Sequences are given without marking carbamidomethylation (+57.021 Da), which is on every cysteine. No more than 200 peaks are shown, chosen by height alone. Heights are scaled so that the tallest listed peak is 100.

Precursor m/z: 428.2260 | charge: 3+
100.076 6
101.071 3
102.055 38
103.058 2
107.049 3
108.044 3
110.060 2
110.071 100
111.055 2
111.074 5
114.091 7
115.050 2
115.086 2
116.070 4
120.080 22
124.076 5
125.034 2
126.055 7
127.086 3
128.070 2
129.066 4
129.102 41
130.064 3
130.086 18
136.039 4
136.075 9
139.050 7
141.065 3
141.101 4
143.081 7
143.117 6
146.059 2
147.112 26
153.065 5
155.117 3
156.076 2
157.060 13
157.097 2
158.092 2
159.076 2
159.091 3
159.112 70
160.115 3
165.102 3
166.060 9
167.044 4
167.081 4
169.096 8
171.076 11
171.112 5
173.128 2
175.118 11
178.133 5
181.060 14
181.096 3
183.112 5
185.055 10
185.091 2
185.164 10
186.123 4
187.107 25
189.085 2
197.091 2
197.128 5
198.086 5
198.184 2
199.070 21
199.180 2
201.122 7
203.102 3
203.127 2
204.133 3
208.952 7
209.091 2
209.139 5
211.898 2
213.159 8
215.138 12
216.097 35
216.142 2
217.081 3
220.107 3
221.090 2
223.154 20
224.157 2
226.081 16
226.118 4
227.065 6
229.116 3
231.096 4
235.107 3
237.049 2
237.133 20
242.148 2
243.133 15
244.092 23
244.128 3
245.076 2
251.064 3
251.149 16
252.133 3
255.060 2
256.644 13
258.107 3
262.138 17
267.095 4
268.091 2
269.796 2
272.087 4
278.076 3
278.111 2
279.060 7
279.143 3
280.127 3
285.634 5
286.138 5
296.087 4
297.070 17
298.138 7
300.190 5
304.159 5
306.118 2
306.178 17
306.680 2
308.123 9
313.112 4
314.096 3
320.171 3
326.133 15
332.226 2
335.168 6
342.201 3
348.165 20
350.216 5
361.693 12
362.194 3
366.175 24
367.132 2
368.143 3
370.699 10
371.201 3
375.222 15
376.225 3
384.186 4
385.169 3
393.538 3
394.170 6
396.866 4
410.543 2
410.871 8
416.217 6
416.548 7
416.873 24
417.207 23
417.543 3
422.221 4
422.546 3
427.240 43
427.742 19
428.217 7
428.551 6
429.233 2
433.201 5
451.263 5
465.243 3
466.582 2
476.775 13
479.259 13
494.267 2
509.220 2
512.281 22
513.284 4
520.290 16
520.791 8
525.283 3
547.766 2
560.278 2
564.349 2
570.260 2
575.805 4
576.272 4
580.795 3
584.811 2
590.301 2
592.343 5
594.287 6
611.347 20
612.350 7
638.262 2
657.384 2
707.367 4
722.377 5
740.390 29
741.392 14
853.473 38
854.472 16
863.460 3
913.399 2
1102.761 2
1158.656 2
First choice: NESVLEVHIDK
Certainty: very high, 99%
Modified residues: none
Formula: C55H91N15O20
Precursor error: -0.2 ppm
Explained intensity: 43%
Bonds covered: 10 of 10
Protein's organism: Brugia malayi
Observed mass: 1281.656 Da
Order taken from the database: none
Peak identities: 110.07 imm. H; 129.10 y1-H2O; 102.06 imm. E; 853.47 y7; 216.10 a2; 740.39 y6; 147.11 y1; 366.18 internal-EVH; 244.09 b2; 512.28 y4; 348.17 internal-EVH-H2O; 611.35 y5; 130.09 y1-NH3; 262.14 y2; 306.18 y5(2+); 854.47 y7 13C; 520.29 y9(2+); 226.08 b2-H2O; 375.22 y3; 741.39 y6 13C; 476.78 y8(2+); 479.26 internal-LEVH; 256.64 y4(2+); 361.69 y6-H2O(2+); 370.70 y6(2+); 520.79 y9(2+) 13C; 612.35 y5 13C; 227.07 b2-NH3; 350.22 internal-VHI; 111.07 imm. H 13C; 722.38 y6-H2O; 300.19 internal-SVL; 422.22 precursor-H2O(3+); 313.11 b3-H2O; 575.81 y10-H2O(2+); 513.28 y4 13C; 342.20 internal-VLE; 465.24 internal-VHID; 362.19 y6-H2O(2+) 13C; 314.10 b3-NH3; 422.55 precursor-NH3(3+); 376.23 y3 13C; 371.20 y6(2+) 13C; 244.13 y2-H2O; 306.68 y5(2+) 13C; 584.81 y10(2+); 494.27 y4-H2O; 103.06 imm. E 13C; 429.23 internal-ESVL

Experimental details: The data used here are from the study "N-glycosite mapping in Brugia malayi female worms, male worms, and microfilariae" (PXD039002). Taxonomy: Brugia malayi. Recorded for this sample: material: whole worms; time: adult male; treatment: PNGase F deglycosylation in 18O water; extract: total tryptic peptides (no enrichment). Proteolysis: trypsin. The instrument used was Q Exactive.